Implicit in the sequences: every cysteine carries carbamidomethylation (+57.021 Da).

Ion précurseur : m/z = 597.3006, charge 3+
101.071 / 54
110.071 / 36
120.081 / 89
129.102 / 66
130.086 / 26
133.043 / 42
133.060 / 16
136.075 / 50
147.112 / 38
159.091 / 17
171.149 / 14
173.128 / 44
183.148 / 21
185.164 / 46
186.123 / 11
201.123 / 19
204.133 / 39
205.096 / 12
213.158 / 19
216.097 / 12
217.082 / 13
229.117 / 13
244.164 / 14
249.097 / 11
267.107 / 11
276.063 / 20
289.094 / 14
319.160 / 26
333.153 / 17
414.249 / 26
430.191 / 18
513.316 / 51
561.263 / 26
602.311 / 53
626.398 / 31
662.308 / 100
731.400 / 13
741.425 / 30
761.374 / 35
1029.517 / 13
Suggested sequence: KWVVLDCQVTNQDGK - 99%
Elemental formula: C77H124N22O25S
Calculated mass: 1788.8829 Da
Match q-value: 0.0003
Labelled peaks:
147.112	y1 +K
204.133	y2 +G
319.160	y3 +D
561.263	y5 +NQ
662.308	y6 +T
761.374	y7 +V
414.249	b3 +KWV
513.316	b4 +V
626.398	b5 +L
741.425	b6 +D
1029.517	b8 +CQ
129.102	y1-H2O
130.086	y1-NH3
186.123	y2-H2O
430.191	y4-NH3
101.071	Imm-Q
133.043	Imm-C(cam)
159.091	Imm-W

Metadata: Proteins were proteolysed with trypsin. These spectra were measured on Q Exactive. Fragment peaks have been charge-reduced to 1+ wherever their charge could be determined.